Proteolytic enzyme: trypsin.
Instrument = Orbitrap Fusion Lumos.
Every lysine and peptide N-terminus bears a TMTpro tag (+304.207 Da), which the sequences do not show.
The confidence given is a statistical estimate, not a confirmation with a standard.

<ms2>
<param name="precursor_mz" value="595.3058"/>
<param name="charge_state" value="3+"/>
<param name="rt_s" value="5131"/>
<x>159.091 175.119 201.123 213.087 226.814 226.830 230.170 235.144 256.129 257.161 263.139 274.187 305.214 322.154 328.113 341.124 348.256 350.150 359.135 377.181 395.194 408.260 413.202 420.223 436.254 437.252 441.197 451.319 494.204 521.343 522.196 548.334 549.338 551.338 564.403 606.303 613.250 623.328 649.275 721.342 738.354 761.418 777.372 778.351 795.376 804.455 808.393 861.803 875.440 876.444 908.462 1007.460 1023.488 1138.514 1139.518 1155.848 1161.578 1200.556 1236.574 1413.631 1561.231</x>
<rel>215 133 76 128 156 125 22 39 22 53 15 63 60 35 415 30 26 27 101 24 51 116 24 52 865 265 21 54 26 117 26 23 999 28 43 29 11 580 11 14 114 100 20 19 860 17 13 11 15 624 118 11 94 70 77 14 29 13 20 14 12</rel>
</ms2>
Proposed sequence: MLPDDIGDWYVR
Confidence in the match: very strong, 99%
Calculated monoisotopic mass: 1782.8935 Da
Error: +1.1 ppm
Share of listed intensity explained: 88%
Cleavages seen: 11 of 11
Precursor neutral mass: 1782.896 Da
Order taken from the database: none
Ions assigned: 549.338 [b2]; 436.254 [b1]; 795.376 [y6]; 876.444 [b5]; 623.328 [y4]; 328.113 [internal PDD]; 437.252 [y3]; 159.091 [imm(W)]; 175.119 [y1]; 213.087 [internal PD]; 908.462 [y7]; 521.343 [a2]; 408.260 [a1]; 738.354 [y5]; 359.135 [internal GDW]; 761.418 [b4]; 1023.488 [y8]; 1139.518 [y9 iso1]; 1138.514 [y9]; 274.187 [y2]; 305.214 [intact tag]; 257.161 [y2-NH3]; 420.223 [y3-NH3]; 235.144 [internal YV-CO]; 322.154 [internal WY-CO]; 1161.578 [b8]; 606.303 [y4-NH3]; 350.150 [internal WY]; 522.196 [internal GDWY]; 441.197 [internal LPDD]; 777.372 [y6-H2O]; 778.351 [y6-NH3]; 263.139 [internal YV]